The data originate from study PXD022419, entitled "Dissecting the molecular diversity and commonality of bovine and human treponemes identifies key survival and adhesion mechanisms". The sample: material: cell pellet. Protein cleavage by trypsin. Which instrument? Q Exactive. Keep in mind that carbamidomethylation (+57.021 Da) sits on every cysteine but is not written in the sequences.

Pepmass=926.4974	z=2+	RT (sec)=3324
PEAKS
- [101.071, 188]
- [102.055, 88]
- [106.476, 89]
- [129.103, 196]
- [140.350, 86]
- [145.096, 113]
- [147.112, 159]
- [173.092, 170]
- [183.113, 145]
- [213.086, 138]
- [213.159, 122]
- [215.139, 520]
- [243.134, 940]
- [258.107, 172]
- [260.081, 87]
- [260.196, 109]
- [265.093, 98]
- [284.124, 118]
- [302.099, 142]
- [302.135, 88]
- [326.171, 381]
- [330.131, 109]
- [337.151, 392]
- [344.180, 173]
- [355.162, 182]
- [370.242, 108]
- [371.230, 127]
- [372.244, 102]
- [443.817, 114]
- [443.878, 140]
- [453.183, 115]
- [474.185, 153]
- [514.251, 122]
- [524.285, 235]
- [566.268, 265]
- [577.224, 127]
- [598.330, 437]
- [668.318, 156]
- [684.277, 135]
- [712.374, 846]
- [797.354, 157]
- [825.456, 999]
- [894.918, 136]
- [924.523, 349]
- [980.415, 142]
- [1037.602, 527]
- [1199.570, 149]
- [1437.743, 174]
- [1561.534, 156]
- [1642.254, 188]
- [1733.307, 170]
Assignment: IETAADDVLVINGH[+15.9949]QIK, more likely than not, 75%
Neutral mass: 1850.980 Da
Marked peaks: immonium Q 101.071, immonium E 102.055, y1-H2O 129.103, TA-CO internal 145.096, y1 147.112, TA internal 173.092, VL internal 213.159, a2 215.139, b2 243.134, AAD internal 258.107, y2 260.196, ETA-H2O internal 284.124, ADD internal 302.099, ETA internal 302.135, b3-H2O 326.171, DDV internal 330.131, b3 344.180, y3-H2O 370.242, y3-NH3 371.230, NGH[+15.9949]Q internal 453.183, y4-NH3 524.285, y5 598.330, y6 712.374, y7 825.456, y8 924.523, y9 1037.602